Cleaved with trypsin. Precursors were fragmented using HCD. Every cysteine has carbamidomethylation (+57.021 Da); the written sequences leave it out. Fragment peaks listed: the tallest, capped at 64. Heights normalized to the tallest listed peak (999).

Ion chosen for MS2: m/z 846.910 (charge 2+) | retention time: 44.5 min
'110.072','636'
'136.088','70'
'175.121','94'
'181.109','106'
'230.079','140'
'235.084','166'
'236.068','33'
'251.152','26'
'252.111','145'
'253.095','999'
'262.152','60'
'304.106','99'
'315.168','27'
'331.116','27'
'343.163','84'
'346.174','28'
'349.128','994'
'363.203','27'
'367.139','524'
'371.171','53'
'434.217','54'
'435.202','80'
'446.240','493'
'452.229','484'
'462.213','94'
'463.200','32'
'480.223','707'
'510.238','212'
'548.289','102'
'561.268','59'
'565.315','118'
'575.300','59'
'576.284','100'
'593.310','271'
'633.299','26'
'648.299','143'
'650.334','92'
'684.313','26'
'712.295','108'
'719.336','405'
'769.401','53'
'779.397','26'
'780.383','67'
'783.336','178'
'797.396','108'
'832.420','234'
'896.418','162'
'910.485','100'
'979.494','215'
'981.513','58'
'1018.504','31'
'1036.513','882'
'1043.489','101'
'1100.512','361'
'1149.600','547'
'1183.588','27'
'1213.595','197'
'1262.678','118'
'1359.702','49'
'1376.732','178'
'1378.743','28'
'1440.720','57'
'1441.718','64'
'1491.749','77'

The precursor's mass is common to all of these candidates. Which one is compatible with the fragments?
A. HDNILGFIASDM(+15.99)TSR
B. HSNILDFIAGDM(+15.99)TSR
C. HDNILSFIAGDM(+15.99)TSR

The peptide is HDNILGFIASDM(+15.99)TSR (A).

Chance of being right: 99%
Ions assigned:
m/z 110.072: H immonium
m/z 175.121: y1
m/z 230.079: internal-DN
m/z 235.084: b2-H2O
m/z 253.095: b2
m/z 262.152: y2
m/z 343.163: internal-DNI
m/z 346.174: y3-NH3
m/z 349.128: b3-H2O
m/z 363.203: y3
m/z 367.139: b3
m/z 446.240: y4-CH4SO
m/z 452.229: a4
m/z 462.213: b4-H2O
m/z 463.200: b4-NH3
m/z 480.223: b4
m/z 510.238: y4
m/z 561.268: y5-CH4SO
m/z 565.315: a5
m/z 575.300: b5-H2O
m/z 576.284: b5-NH3
m/z 593.310: b5
m/z 633.299: b6-NH3
m/z 648.299: y6-CH4SO
m/z 650.334: b6
m/z 712.295: y6
m/z 719.336: y7-CH4SO
m/z 769.401: a7
m/z 779.397: b7-H2O
m/z 780.383: b7-NH3
m/z 783.336: y7
m/z 797.396: b7
m/z 832.420: y8-CH4SO
m/z 896.418: y8
m/z 910.485: b8
m/z 979.494: y9-CH4SO
m/z 981.513: b9
m/z 1036.513: y10-CH4SO
m/z 1043.489: y9
m/z 1100.512: y10
m/z 1149.600: y11-CH4SO
m/z 1183.588: b11
m/z 1213.595: y11
m/z 1262.678: y12-CH4SO
m/z 1376.732: y13-CH4SO
m/z 1440.720: y13
m/z 1441.718: y13 isotope
m/z 1491.749: y14-CH4SO